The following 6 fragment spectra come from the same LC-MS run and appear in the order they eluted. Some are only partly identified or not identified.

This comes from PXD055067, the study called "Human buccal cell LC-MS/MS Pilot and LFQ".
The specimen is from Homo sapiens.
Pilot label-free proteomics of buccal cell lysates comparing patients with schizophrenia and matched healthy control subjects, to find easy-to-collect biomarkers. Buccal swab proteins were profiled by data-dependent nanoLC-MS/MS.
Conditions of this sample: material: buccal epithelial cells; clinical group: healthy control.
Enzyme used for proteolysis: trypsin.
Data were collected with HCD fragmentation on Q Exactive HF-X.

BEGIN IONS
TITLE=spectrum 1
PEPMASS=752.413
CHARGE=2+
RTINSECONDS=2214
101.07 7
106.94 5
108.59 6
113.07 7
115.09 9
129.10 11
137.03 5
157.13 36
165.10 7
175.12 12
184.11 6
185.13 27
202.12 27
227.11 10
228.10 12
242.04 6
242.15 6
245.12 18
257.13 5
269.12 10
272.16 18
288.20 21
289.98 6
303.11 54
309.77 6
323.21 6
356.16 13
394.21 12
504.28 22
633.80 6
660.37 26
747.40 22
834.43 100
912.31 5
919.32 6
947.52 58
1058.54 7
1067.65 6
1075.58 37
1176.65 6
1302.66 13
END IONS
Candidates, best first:
1. ALSRQ[Deamidated]LSSGVSEIR - 0.50
2. ALSRQLSSGVSEIR via the M+1 peak - 0.40
Either deamidation, or the instrument picked a heavier isotope.
Organism: Homo sapiens
Peak identities (top candidate): a2 = 157.13, y1 = 175.12, b2 = 185.13, b3 = 272.16, y2 = 288.20, y4 = 504.28, y6 = 660.37, y7 = 747.40, y8 = 834.43, y9 = 947.52, y12-NH3 = 1302.66

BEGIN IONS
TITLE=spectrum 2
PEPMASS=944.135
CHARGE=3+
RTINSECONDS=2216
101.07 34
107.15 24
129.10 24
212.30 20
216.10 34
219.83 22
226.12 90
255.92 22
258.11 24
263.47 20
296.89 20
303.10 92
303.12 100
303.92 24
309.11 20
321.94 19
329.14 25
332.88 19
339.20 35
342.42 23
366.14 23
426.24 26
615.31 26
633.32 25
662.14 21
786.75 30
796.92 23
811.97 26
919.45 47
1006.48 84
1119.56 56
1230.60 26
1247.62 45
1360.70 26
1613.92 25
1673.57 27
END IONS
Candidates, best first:
1. QAESQ[Deamidated]SQERISPQIQLSGQTEQTQK - 0.30
2. QAESQSQ[Deamidated]ERISPQIQLSGQTEQTQK - 0.25
3. QAESQSQERISPQIQLSGQTEQTQK via the M+1 peak - 0.15
4. QAESQSQERISPQ[Deamidated]IQLSGQTEQTQK - 0.15
Either deamidation, or the instrument picked a heavier isotope.
Organism: Homo sapiens
Peak identities (top candidate): a1 = 101.07, y1-H2O = 129.10, b3 = 329.14, internal PQI = 339.20, internal ISPQ = 426.24, y5-H2O = 615.31, y5 = 633.32, y8 = 919.45, y9 = 1006.48, y10 = 1119.56, y11-NH3 = 1230.60, y11 = 1247.62, y12 = 1360.70

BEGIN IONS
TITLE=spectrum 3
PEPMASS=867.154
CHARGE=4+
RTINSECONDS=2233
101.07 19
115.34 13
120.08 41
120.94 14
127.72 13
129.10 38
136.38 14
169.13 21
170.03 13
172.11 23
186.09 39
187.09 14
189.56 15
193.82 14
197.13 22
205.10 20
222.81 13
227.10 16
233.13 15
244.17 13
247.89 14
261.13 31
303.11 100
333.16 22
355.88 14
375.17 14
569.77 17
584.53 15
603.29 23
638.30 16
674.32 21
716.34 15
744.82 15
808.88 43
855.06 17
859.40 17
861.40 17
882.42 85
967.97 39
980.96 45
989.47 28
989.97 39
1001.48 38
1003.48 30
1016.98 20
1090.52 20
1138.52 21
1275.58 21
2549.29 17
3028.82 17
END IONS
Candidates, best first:
1. FGQGVDNAAGQAGN[Deamidated]EAGRFGQGVHHAAGQAGNEAGR via the M+1 peak - 0.35
2. FGQGVDN[Deamidated]AAGQAGNEAGRFGQGVHHAAGQAGNEAGR via the M+1 peak - 0.35
3. FGQGVDNAAGQ[Deamidated]AGNEAGRFGQGVHHAAGQAGNEAGR via the M+1 peak - 0.10
4. FGQGVDNAAGQAGNEAGRFGQGVHHAAGQAGNEAGR via the M+2 peak - 0.05
Either deamidation, or the instrument picked a heavier isotope.
Organism: Homo sapiens
Peak identities (top candidate): immonium Q = 101.07, immonium F = 120.08, b2-H2O = 187.09, b2 = 205.10, b3 = 333.16, y12^2+ = 569.77, y6 = 603.29, y13^2+ = 638.30, y7 = 674.32, y15^2+ = 716.34, y17^2+ = 808.88, y9 = 859.40, y18^2+ = 882.42, y11 = 1001.48, y12 = 1138.52, y13 = 1275.58

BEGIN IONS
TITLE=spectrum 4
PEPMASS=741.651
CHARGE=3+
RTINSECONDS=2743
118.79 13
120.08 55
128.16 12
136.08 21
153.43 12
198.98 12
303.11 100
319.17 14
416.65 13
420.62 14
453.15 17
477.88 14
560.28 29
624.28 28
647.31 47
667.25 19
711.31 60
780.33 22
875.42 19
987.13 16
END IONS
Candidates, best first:
1. TMGM[Dioxidation]VDIFNGDADLSGM[Oxidation]TGSR - 0.20
2. TM[Dioxidation]GMVDIFNGDADLSGM[Oxidation]TGSR - 0.20
These differ only in where the modification sits.
Peak identities (top candidate): immonium F = 120.08, y3 = 319.17, b4 = 453.15, y6-CH4SO = 560.28, y6 = 624.28, y7-CH4SO = 647.31, b6 = 667.25, y7 = 711.31, b7 = 780.33, y9-CH4SO = 875.42

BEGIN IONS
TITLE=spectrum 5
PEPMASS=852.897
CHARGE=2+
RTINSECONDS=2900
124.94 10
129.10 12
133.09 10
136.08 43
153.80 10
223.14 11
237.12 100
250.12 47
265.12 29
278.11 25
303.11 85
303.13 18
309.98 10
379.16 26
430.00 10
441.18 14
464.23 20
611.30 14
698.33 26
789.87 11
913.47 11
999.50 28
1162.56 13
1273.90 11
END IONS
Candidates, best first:
1. TYNYYSTLSFTTDK via the M+1 peak - 0.99
Organism: Homo sapiens
Residues whose order the peaks leave open: T1-Y2, S6-L8, T11-K14
Peak identities: y1-H2O = 129.10, immonium Y = 136.08, a2 = 237.12, internal YN-CO = 250.12, b2 = 265.12, internal YN = 278.11, b3 = 379.16, internal YNY = 441.18, y4 = 464.23, y5 = 611.30, y6 = 698.33, y9 = 999.50, y10 = 1162.56

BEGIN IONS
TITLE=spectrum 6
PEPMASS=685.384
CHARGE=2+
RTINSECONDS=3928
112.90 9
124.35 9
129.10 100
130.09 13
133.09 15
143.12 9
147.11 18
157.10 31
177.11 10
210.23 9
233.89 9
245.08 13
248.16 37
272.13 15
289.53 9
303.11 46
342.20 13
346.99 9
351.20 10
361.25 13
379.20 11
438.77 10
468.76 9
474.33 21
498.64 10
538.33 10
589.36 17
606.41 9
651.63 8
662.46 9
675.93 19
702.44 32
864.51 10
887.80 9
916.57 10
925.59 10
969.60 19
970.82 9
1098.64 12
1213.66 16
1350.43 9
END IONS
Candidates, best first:
1. GVDEAT[Dehydrated]IIDILTK - 0.50
2. GVDE[Dehydrated]ATIIDILTK - 0.05
These differ only in where the modification sits.
Peak identities (top candidate): a2 = 129.10, y1-NH3 = 130.09, y1 = 147.11, b2 = 157.10, internal DE = 245.08, y2 = 248.16, b3 = 272.13, internal IID = 342.20, y3 = 361.25, y4 = 474.33, y5 = 589.36, y6 = 702.44, y9 = 969.60, y10 = 1098.64, y11 = 1213.66